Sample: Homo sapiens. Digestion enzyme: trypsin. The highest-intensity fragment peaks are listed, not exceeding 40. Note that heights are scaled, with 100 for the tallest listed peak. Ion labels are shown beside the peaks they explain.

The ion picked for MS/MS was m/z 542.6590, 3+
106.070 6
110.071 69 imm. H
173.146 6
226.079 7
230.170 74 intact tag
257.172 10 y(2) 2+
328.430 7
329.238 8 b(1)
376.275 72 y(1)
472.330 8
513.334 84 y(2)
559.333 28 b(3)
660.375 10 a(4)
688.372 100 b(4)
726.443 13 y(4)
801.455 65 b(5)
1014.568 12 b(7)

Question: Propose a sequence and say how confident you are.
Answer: (+229.16)-VTEEIVNVHK(+229.16) - near certain

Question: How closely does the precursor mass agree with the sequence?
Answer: theoretical_mz=542.6591; error=-0.1 ppm.

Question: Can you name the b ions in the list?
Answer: b1, b3, b4, b5 and b7.

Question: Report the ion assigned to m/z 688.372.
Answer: Peak m/z 688.372 -> b(4): the first 4 residues (VTEE), charge 1+.